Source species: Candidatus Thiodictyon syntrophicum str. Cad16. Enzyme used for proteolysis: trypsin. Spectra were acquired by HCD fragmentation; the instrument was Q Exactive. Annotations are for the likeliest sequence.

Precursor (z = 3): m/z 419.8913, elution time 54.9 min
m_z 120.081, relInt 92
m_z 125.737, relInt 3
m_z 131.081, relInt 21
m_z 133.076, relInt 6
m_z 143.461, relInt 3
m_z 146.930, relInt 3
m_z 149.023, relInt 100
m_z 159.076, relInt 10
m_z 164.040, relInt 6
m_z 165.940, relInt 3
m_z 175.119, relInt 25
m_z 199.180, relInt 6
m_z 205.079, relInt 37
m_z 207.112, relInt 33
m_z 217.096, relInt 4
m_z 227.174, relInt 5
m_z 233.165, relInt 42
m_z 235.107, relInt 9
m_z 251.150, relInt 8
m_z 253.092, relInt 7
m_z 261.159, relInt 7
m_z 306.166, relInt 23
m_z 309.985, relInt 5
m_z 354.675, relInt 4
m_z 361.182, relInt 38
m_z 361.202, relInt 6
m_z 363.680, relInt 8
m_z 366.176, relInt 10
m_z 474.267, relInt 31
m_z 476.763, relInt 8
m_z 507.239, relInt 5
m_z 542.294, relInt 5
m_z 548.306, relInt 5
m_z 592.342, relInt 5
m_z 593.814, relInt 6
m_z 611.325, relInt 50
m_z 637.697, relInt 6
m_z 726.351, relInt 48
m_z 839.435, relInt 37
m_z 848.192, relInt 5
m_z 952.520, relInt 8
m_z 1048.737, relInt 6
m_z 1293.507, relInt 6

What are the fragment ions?
  175.119 y1 +R
  361.182 y3 +GE
  474.267 y4 +L
  611.325 y5 +H
  306.166 y5²⁺
  726.351 y6 +D
  363.680 y6²⁺
  839.435 y7 +L
  952.520 y8 +L
  476.763 y8²⁺
  593.814 y10²⁺ +SF
  159.076 b2 +AS
  354.675 y6-H2O²⁺
  131.081 a2
  199.180 internal-LL-CO
  207.112 internal-SF-CO
  217.096 internal-SF-H2O
  227.174 internal-LL
  233.165 internal-FL-CO
  235.107 internal-SF
  251.150 internal-HL
  253.092 internal-DH
  261.159 internal-FL
  366.176 internal-LDH
  120.081 imm(F)

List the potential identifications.
#1 ASFLLDHLGER | 0.99

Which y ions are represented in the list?
y1, y3, y4, y5, y6, y7, y8 and y10.

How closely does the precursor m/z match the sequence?
The m/z should be 419.8911 in theory, so the error is +0.6 ppm.

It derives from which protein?
Metalloprotease PmbA (THSYN_02770, A0A2K8U330), residues 272 to 282.

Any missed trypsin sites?
Missed cleavages: none.